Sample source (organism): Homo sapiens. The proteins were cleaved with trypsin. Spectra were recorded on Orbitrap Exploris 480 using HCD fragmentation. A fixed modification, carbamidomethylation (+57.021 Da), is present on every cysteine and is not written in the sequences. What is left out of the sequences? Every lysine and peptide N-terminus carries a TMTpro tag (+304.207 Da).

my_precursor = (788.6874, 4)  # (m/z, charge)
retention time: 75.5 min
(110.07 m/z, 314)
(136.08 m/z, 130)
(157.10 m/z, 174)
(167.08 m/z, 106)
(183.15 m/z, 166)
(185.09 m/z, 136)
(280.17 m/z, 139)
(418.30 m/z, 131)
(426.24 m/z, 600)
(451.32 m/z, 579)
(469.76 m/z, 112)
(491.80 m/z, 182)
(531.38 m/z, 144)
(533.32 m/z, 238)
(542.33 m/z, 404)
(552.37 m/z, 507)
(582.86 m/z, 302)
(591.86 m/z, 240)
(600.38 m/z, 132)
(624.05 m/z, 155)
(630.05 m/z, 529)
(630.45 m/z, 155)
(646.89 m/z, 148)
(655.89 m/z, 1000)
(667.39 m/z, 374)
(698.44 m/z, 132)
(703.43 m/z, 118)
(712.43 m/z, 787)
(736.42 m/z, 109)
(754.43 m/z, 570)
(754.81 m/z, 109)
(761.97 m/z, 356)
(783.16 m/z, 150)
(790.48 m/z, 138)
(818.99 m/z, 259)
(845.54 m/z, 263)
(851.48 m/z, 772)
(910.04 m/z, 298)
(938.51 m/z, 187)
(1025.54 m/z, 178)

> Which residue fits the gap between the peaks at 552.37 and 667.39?
The spacing comes out at 115.02. That corresponds to aspartate (D), residue mass 115.03.

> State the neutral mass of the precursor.
Computed: 3150.720 Da. Method: (m/z − 1.00728) × 4.

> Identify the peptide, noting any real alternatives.
1. LLVSQHTVQLVGGLS(ph)PLSSPSDTK (confidence 0.99)

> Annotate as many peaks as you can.
ion	m/z
b9 2+	655.89
b10 2+	712.43
y5	851.48
y5 2+	426.24
y1	451.32
y4	754.43
y2	552.37
b7 2+	542.33
y3	667.39
b11 2+	761.97
Imm-H	110.07
b8-H2O 2+	582.86
b15-H3PO4 2+	910.04
b5	845.54
b13 2+	818.99
b8 2+	591.86
b7-H2O 2+	533.32
y6	938.51
b6 2+	491.80
y7	1025.54
VG internal	157.10
b3	630.45
b9-H2O 2+	646.89
b2	531.38
b12 2+	790.48
SP internal	185.09
b1	418.30
b10-H2O 2+	703.43
y6 2+	469.76
y4-H2O	736.42
SP-H2O internal	167.08

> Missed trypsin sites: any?
Count: 0.

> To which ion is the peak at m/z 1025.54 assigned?
m/z 1025.54 is y7: the last 7 residues (SSPSDTK), charge 1+.

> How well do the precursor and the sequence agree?
The computed m/z is 788.6869; the error is therefore +0.6 ppm.

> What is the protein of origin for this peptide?
Apoptotic chromatin condensation inducer in the nucleus (ACIN1, Q9UKV3), residues 464 to 487.